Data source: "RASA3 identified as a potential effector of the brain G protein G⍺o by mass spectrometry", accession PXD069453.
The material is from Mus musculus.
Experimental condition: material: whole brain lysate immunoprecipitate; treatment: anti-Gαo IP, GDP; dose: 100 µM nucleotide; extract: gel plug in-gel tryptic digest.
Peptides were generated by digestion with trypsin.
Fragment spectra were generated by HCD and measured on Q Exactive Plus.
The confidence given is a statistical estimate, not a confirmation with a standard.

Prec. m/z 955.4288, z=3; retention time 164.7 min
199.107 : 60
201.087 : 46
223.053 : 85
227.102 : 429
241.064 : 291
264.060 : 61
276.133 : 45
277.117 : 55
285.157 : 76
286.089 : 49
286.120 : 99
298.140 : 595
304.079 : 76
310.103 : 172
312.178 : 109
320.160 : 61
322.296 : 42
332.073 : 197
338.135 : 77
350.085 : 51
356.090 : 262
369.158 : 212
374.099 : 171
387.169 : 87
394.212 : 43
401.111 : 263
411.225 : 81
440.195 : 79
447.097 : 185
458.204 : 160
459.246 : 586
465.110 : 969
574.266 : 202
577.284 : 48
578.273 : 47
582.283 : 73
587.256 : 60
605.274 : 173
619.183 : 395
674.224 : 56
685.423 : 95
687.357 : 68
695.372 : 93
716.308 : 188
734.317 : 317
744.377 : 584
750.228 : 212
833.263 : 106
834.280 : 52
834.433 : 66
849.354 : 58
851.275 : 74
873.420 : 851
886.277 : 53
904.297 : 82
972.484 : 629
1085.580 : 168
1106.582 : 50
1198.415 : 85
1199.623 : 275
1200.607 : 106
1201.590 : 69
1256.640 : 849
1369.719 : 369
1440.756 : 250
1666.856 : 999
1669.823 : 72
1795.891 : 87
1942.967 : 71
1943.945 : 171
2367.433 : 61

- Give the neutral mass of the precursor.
  The m/z less the proton mass (1.00728), all multiplied by 3, is 2863.265 Da.

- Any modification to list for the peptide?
  Yes; acetylation on the N-terminus, oxidation on M1 and carbamidomethylation on C2.

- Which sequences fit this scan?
  1. [Acetyl]-M[Oxidation]C[Carbamidomethyl]DPGMTAFEPEALGNLVEGLDFHR (90%)

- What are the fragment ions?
  1666.856  y15
465.110  b3
873.420  y7
1256.640  y11
972.484  y8
298.140  PEA internal
459.246  y3
744.377  y6
227.102  EP internal
619.183  b5
1369.719  y12
1199.623  y10
401.111  b3-CH4SO
1440.756  y13
750.228  b6
574.266  y4
332.073  b2-H2O
447.097  b3-H2O
605.274  PGMTAF internal
1085.580  y9
458.204  PGMTA internal
312.178  y2
833.263  b7-H2O
286.120  PGM internal
387.169  PGMT internal
1795.891  y16
1198.415  b10
904.297  b8-H2O
411.225  PEAL internal
285.157  LGN internal
851.275  b7
582.283  PEALGN internal
1942.967  y17
687.357  y5
320.160  TAF internal
199.107  EP-CO internal
277.117  FE internal
350.085  b2
201.087  EA internal

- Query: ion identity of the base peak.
  mz=1666.856; ion=y15; description=the last 15 residues (PEALGNLVEGLDFHR), charge 1+